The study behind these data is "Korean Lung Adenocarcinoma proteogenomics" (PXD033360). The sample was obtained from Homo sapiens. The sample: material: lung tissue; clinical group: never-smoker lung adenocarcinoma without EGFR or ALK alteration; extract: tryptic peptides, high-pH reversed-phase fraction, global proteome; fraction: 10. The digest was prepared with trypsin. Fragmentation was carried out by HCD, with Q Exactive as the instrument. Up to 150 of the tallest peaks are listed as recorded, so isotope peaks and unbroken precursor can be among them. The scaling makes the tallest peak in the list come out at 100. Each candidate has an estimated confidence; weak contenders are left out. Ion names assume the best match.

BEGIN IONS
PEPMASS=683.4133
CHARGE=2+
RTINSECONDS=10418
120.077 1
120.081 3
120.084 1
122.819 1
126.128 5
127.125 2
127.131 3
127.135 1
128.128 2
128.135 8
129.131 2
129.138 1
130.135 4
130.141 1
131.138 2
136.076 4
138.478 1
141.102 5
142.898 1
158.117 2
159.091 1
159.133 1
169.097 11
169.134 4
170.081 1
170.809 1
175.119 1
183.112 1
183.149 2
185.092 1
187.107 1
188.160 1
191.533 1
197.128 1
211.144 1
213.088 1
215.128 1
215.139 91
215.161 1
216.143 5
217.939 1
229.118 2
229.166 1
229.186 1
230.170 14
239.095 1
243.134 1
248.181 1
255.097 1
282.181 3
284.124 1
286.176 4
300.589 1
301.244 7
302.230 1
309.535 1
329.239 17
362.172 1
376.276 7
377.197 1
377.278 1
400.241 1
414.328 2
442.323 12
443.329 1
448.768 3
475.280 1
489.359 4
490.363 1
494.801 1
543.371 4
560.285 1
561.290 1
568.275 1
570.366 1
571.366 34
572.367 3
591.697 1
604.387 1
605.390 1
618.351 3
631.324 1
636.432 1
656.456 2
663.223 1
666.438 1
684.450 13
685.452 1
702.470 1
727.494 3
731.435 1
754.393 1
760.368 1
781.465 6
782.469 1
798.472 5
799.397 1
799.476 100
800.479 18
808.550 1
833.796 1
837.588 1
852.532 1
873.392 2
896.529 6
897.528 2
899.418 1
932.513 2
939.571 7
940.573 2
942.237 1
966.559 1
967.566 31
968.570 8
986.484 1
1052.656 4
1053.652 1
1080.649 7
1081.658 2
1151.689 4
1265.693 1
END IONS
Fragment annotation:
215.139 → y2 +PV
286.176 → y3 +A
329.239 → b1 +[+229.1629]-V
442.323 → b2 +L
571.366 → b3 +E
799.476 → b5 +LD
896.529 → b6 +P
967.566 → b7 +A
1080.649 → b8 +L
1151.689 → b9 +A
197.128 → y2-H2O
666.438 → b4-H2O
781.465 → b5-H2O
301.244 → a1
414.328 → a2
543.371 → a3
939.571 → a7
1052.656 → a8
141.102 → internal PA-CO
169.097 → internal PA
185.092 → internal DP-CO
213.088 → internal DP
229.118 → internal LD
243.134 → internal LE
282.181 → internal PAL
284.124 → internal DPA
230.170 → tag ion
126.128 → reporter
127.125 → reporter
127.131 → reporter
127.135 → reporter
128.128 → reporter
128.135 → reporter
129.131 → reporter
129.138 → reporter
130.135 → reporter
130.141 → reporter
131.138 → reporter
216.143 → y2 13C
443.329 → b2 13C
572.367 → b3 13C
782.469 → b5-H2O 13C
800.479 → b5 13C
897.528 → b6 13C
940.573 → a7 13C
968.570 → b7 13C
1053.652 → a8 13C
1081.658 → b8 13C
Best match: [+229.1629]-VLELDPALAPV
Assignment confidence: 0.99
Modified residues: a TMT 6/10/11-plex tag on the N-terminus | Chemical formula: C61[13C]4H109N12[15N]O18 | Precursor error: +0.2 ppm | Bonds covered: 8 of 10 | Protein: AH receptor-interacting protein (AIP, O00170) | Protein positions: 291-301 | Taxon: Homo sapiens | Termini: one end was not made by the enzyme | Stretches of unproven order: L4-D5, P10-V11